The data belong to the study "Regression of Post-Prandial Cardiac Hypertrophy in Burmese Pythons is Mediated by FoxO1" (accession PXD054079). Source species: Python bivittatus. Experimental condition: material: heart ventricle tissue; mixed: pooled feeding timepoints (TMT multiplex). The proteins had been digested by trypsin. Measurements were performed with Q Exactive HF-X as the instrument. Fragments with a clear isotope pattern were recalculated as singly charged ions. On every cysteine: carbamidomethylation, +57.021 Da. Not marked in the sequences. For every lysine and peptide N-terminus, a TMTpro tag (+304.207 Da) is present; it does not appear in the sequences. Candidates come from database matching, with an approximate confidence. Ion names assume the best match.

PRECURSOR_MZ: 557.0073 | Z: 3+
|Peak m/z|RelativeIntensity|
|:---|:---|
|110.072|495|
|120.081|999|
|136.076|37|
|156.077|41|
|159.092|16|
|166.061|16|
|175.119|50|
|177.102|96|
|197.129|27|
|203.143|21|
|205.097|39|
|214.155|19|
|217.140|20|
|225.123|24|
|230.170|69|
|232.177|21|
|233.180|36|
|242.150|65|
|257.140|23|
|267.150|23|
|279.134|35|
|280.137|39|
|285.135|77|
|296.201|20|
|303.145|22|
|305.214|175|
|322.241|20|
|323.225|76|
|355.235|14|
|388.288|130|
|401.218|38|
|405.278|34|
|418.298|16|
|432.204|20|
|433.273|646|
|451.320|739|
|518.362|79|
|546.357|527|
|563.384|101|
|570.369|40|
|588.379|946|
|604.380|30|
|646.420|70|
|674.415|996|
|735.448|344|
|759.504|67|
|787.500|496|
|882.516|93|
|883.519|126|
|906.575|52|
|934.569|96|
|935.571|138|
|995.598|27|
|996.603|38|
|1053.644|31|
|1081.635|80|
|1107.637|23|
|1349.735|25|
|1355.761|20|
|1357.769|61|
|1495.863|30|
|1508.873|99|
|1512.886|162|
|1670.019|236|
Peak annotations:
y1 451.320
y2 588.379
y3 735.448
y4 882.516
y5 995.598
b1 433.273
b2 546.357
b3 674.415
b4 787.500
b5 934.569
b6 1081.635
y2-18 570.369
a1 405.278
a2 518.362
a3 646.420
a4 759.504
a5 906.575
a6 1053.644
int(IQ-28) 214.155
int(IQ) 242.150
int(FH-28) 257.140
int(FH) 285.135
int(IQI) 355.235
int(FFH) 432.204
H immonium 110.072
F immonium 120.081
tag ion 305.214
Potential peptides:
* QIQIFFHK (prob. 99%)
Explained intensity: 78%
Bonds covered: 7 of 7
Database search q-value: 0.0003
Protein match: Acyl-coenzyme A thioesterase 1-like (LOC103063836, A0A9F2WIP3)
Protein positions: 440-447
Taxon: Python bivittatus
Precursor neutral mass: 1668.000 Da